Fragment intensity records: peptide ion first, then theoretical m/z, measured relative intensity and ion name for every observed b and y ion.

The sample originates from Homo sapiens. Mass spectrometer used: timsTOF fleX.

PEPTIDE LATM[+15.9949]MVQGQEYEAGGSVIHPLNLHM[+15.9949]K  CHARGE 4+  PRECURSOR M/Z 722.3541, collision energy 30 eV
{809.922, 100} = y15++
{745.401, 79} = y14++
{1105.502, 73} = b10
{891.454, 70} = y16++
{681.372, 64} = y12++
{955.975, 63} = y17++
{663.320, 62} = b6
{709.882, 54} = y13++
{791.379, 52} = b7
{1227.599, 50} = y22++
{868.471, 47} = y7
{564.252, 46} = b5
{1005.530, 44} = y8
{559.811, 37} = y9++
{1268.565, 37} = b11
{652.861, 34} = y11++
{976.459, 34} = b9
{658.334, 27} = y5
{1118.614, 25} = y9
{433.212, 23} = b4
{503.269, 9} = y8++
{771.418, 8} = y6
{1370.648, 8} = b25++

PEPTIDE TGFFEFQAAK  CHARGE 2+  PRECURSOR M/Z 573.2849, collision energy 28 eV
{987.493, 100} = y8
{840.425, 75} = y7
{289.187, 61} = y3
{1044.515, 47} = y9
{564.314, 41} = y5
{693.357, 29} = y6

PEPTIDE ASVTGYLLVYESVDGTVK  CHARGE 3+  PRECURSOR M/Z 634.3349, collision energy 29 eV
{618.346, 100} = y6
{353.193, 85} = y7++
{692.361, 66} = b7
{705.378, 62} = y7
{519.277, 53} = y5
{834.420, 42} = y8
{805.445, 38} = b8
{1322.720, 30} = y12
{1096.552, 26} = y10
{579.277, 22} = b6
{997.484, 13} = y9

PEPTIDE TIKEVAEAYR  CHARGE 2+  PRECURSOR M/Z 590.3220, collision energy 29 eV
{708.367, 100} = y6
{642.382, 91} = b6
{837.410, 53} = y7
{965.505, 47} = y8
{538.262, 35} = y4
{609.299, 26} = y5

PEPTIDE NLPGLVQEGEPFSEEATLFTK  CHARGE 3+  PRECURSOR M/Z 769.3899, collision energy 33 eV
{635.322, 100} = y11++
{513.261, 83} = y9++
{382.208, 64} = b4
{1040.018, 59} = y19++
{248.160, 49} = y2
{495.293, 48} = b5
{1269.636, 39} = y11
{1172.583, 37} = y10
{680.398, 36} = y6
{1037.526, 36} = b10
{722.420, 34} = b7
{809.440, 34} = y7
{1025.515, 34} = y9
{699.843, 32} = y12++
{594.361, 30} = b6
{908.484, 29} = b9
{906.439, 26} = y16++
{728.354, 7} = y13++
{609.361, 6} = y5
{938.483, 6} = y8

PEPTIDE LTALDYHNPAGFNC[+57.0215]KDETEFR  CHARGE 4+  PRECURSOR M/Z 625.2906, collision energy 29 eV
{599.761, 100} = y9++
{911.402, 96} = y15++
{701.806, 93} = y11++
{785.851, 84} = y13++
{673.296, 82} = y10++
{322.187, 81} = y2
{842.873, 79} = y14++
{796.347, 71} = y6
{1050.447, 71} = y17++
{1106.990, 66} = y18++
{681.320, 56} = y5
{1025.505, 52} = b9
{924.442, 12} = y7

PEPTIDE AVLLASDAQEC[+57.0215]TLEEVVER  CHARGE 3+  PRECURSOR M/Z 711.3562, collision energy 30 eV
{873.468, 100} = y7
{284.197, 76} = b3
{731.846, 66} = y12++
{397.281, 64} = b4
{1134.546, 64} = y9
{868.394, 61} = y15++
{832.875, 53} = y14++
{468.318, 53} = b5
{502.298, 53} = y4
{760.384, 50} = y6
{998.515, 50} = b10
{1158.546, 50} = b11
{1263.589, 49} = y10
{555.350, 48} = b6
{403.230, 47} = y3
{924.936, 46} = y16++
{670.377, 43} = b7
{741.414, 43} = b8
{631.341, 39} = y5
{1259.594, 37} = b12
{487.761, 36} = y8++
{974.515, 32} = y8
{981.478, 24} = y17++
{1462.684, 16} = y12
{869.473, 8} = b9
{567.777, 8} = y9++

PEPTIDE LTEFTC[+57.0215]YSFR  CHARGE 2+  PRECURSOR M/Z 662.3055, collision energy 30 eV
{833.361, 100} = y6
{732.313, 61} = y5
{980.429, 54} = y7
{1109.472, 49} = y8
{572.283, 35} = y4
{1210.520, 33} = y9
{491.250, 33} = b4
{592.298, 25} = b5
{752.328, 23} = b6
{409.219, 17} = y3
{344.182, 16} = b3

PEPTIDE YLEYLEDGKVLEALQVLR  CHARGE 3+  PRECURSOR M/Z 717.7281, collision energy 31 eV
{471.293, 100} = y8++
{556.269, 89} = b9++
{670.898, 83} = y12++
{735.420, 72} = y13++
{791.962, 67} = y14++
{288.203, 64} = y2
{938.015, 61} = y16++
{628.414, 59} = y5
{406.197, 49} = b3
{828.494, 49} = y7
{1040.646, 49} = y9
{515.330, 48} = y4
{682.345, 48} = b5
{926.414, 48} = b7
{569.261, 45} = b4
{277.155, 42} = b2
{699.451, 42} = y6
{1111.531, 34} = b9
{873.493, 28} = y15++
{941.578, 26} = y8
{932.491, 9} = b16++
{613.385, 8} = y11++

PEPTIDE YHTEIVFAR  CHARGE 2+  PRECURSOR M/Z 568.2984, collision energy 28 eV
{605.377, 100} = y5
{835.467, 88} = y7
{301.130, 78} = b2
{734.420, 69} = y6
{402.177, 57} = b3
{393.224, 54} = y3
{531.220, 39} = b4
{492.293, 38} = y4
{644.304, 31} = b5
{972.526, 18} = y8

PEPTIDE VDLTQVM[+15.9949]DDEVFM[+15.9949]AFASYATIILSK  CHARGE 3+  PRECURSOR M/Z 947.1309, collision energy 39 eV
{1066.614, 100} = y10
{745.482, 62} = y7
{674.445, 53} = y6
{1092.516, 42} = y19++
{995.577, 34} = y9
{607.345, 32} = y11++
{961.484, 30} = y17++
{328.187, 29} = b3
{656.361, 28} = b6
{716.381, 28} = y13++
{557.293, 28} = b5
{1256.603, 28} = y22++
{1033.451, 25} = b9
{789.915, 25} = y14++
{908.545, 24} = y8
{460.313, 23} = y4
{1213.683, 22} = y11
{1284.720, 22} = y12
{573.397, 20} = y5
{429.234, 17} = b4
{1261.562, 17} = b11
{1162.493, 13} = b10
{803.397, 12} = b7
{918.424, 12} = b8
{347.229, 12} = y3
{1408.630, 4} = b12

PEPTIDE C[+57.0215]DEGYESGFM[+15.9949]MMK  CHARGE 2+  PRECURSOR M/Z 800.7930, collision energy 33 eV
{1325.521, 100} = y11
{841.267, 92} = b7
{625.192, 89} = b5
{405.107, 85} = b3
{976.394, 83} = y8
{1196.479, 68} = y10
{760.319, 58} = y6
{462.129, 55} = b4
{847.351, 53} = y7
{1139.457, 51} = y9
{754.235, 42} = b6

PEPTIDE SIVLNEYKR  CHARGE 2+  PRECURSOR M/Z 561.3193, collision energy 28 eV
{300.192, 100} = b3
{466.277, 84} = y3
{822.447, 70} = y6
{921.515, 65} = y7
{413.276, 54} = b4
{709.363, 38} = y5